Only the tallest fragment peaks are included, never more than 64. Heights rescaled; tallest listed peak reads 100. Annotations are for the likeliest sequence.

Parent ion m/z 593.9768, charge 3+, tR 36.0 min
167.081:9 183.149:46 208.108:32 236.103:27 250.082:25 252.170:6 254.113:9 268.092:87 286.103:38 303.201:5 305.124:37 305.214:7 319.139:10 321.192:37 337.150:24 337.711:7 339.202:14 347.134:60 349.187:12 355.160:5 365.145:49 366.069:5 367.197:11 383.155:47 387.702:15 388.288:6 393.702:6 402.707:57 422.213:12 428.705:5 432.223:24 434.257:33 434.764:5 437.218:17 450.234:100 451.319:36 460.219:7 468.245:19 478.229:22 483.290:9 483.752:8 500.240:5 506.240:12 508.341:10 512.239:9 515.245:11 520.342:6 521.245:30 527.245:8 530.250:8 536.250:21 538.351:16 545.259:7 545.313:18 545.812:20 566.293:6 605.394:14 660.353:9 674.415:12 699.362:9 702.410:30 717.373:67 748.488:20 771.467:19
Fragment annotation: 303.20 is y3++, 305.21 is whole tag, 337.71 is y4-H3PO4++, 434.26 is b1, 434.76 is y6-H3PO4++, 451.32 is y1, 483.29 is y7-H3PO4++, 483.75 is y6++, 508.34 is y2, 605.39 is y3, 660.35 is b3, 674.42 is y4-H3PO4, 699.36 is b4-H2O, 717.37 is b4, 771.47 is y5-H3PO4
Ranking:
1) (tmtpro)-EPEGPPPS(ph)PGK(tmtpro)	confident
Modified residues: a TMTpro tag on the N-terminus, phosphorylation on S8 and a TMTpro tag on K11 | Calculated mass: 1778.9101 Da | Matched intensity: 18% | Protein match: Forkhead box protein L2 (FOXL2, P58012) | Residues: 26-36 | Measured neutral mass: 1778.909 Da | Order not shown by the fragments: P2-E3, P6-S8

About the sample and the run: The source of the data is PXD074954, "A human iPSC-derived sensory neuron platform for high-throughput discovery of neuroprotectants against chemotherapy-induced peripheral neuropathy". The sample under study is from Homo sapiens. Experimental condition: run type: fraction series; extract: Fe-NTA phosphopeptide enrichment; fraction: 9. Peptides were generated by digestion with trypsin. MS2 spectra: HCD, acquired on Orbitrap Ascend.